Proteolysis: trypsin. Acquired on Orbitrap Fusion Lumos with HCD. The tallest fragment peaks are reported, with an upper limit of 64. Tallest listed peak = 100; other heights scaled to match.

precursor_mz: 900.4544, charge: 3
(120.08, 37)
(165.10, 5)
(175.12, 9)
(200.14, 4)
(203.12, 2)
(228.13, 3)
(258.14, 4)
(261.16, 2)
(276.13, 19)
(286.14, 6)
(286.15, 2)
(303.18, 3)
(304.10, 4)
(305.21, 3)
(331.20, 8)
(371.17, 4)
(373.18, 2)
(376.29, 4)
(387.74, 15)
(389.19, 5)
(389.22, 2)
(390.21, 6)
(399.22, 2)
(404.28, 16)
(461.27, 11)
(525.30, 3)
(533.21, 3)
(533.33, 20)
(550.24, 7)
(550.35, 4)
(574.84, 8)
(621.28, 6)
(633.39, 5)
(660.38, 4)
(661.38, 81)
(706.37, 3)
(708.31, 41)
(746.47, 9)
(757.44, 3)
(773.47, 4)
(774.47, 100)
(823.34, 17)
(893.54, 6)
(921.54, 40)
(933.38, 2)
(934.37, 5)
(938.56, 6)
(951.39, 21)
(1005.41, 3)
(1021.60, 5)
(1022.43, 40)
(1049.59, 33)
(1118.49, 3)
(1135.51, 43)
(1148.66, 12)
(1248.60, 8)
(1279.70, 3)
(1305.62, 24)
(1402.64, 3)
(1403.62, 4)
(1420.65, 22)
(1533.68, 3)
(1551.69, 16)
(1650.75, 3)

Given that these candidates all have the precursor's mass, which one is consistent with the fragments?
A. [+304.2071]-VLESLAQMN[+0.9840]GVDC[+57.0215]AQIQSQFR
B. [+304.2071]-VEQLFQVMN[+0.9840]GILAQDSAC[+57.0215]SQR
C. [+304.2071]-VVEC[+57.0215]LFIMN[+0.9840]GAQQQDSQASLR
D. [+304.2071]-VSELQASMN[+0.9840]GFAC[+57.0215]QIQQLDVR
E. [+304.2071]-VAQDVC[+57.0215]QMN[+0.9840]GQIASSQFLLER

Answer: B

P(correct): 0.99
Peak identities: b4 (774.47); b3 (661.38); y10 (1135.51); y6 (708.31); b5 (921.54); y9 (1022.43); imm(F) (120.08); b6 (1049.59); y12 (1305.62); y13 (1420.65); y8 (951.39); b2 (533.33); int. FQ (276.13); y7 (823.34); b1 (404.28); y14 (1551.69); b7 (1148.66); a4 (746.47); y1 (175.12); y11 (1248.60); y4 (550.24); y3 (390.21); int. N[+0.9840]GI (286.14); y5 (621.28); a5 (893.54); a3 (633.39); y8-17 (934.37); a6 (1021.60); y13-17 (1403.62); int. MN[+0.9840]G (304.10); a1 (376.29); int. QV-28 (200.14); y2 (303.18); y15 (1650.75); y4-17 (533.21); b8 (1279.70); y14-18 (1533.68); b4-17 (757.44); whole tag (305.21); int. QV (228.13); y9-17 (1005.41); y10-17 (1118.49); y13-18 (1402.64); y3-17 (373.18); int. QLF (389.22); y8-18 (933.38); y2-17 (286.15); int. N[+0.9840]GIL (399.22); int. LF (261.16)